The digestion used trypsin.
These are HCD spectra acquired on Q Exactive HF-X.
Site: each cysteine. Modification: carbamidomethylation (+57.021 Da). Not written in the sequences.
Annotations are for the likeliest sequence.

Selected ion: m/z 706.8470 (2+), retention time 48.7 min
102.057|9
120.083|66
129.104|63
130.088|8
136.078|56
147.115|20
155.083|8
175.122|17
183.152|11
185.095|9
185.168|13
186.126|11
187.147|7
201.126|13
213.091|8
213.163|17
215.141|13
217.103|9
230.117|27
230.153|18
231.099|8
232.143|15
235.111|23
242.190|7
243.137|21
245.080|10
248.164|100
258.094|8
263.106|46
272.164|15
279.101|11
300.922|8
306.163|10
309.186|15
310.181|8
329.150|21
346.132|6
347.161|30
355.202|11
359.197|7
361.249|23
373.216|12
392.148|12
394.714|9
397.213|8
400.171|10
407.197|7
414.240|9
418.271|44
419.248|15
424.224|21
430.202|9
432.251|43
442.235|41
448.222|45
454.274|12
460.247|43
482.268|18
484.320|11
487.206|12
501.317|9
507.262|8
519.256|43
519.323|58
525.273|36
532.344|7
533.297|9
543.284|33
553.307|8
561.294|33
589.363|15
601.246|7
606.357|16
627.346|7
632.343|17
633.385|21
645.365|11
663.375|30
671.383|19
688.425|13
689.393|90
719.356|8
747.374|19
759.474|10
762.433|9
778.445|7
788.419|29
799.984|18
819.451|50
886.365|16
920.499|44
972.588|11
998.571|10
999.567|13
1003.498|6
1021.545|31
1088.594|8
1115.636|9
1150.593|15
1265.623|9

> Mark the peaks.
175.12 y1 | 306.16 y2 | 419.25 y3 | 633.39 y5 | 762.43 y6 | 819.45 y7 | 920.50 y8 | 1021.55 y9 | 1150.59 y10 | 1265.62 y11 | 263.11 b2 | 392.15 b3 | 235.11 a2 | 102.06 imm. E | 120.08 imm. F

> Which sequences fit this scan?
FDETTGETILMR (secure)

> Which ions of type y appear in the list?
y1, y2, y3, y5, y6, y7, y8, y9, y10 and y11.

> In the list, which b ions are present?
b2 and b3.

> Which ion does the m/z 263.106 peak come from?
That peak, m/z 263.106, is b2: the first 2 residues (FD), charge 1+.